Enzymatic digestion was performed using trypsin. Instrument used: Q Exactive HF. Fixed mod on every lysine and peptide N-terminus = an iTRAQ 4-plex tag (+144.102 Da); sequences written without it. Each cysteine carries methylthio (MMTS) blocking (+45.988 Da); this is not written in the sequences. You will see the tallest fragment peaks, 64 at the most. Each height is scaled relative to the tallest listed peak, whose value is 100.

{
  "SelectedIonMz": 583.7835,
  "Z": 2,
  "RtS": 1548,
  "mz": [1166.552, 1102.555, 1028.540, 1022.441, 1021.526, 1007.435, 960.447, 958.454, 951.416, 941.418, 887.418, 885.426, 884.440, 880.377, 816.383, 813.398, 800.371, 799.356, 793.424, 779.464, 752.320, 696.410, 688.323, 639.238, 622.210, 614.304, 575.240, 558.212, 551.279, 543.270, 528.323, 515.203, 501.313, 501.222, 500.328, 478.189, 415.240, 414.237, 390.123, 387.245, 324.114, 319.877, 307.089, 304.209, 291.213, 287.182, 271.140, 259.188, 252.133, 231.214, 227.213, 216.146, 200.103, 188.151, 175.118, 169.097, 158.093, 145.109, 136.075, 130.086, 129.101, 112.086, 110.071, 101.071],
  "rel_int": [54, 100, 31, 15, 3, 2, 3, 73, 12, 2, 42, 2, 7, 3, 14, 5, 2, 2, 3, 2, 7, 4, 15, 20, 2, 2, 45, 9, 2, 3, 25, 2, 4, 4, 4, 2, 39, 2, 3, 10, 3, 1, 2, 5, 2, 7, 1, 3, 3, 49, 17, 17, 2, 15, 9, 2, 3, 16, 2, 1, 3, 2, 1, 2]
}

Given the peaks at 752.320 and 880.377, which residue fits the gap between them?
The residue mass of glutamine (Q) is 128.059, which matches the gap of 128.057.

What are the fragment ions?
101.071 [imm Q], 112.086 [imm R-NH3], 145.109 [whole tag], 158.093 [y1-NH3], 175.118 [y1], 188.151 [a1], 216.146 [b1], 259.188 [a2], 287.182 [b2], 307.089 [y2-NH3], 324.114 [y2], 387.245 [a3], 415.240 [b3], 478.189 [y4-CH4SO], 500.328 [a4], 528.323 [b4], 575.240 [y5-CH4SO], 622.210 [y5-NH3], 639.238 [y5], 688.323 [y6-CH4SO], 696.410 [b6], 752.320 [y6], 816.383 [y7-CH4SO], 880.377 [y7], 887.418 [y8-CH4SO], 951.416 [y8], 1166.552 [parent]

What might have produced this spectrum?
AAQLPAM[+15.9949]CR
How sure: 0.99

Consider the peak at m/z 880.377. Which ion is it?
The peak at m/z 880.377 is assigned to y7, which represents the last 7 residues (QLPAMCR), charge 1+.

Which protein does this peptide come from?
Glutenin, high molecular weight subunit PC256 (P02861, Triticum aestivum), residues 82 to 90; the same sequence is also encoded elsewhere (other genes: 53).

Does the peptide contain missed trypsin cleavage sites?
There are none.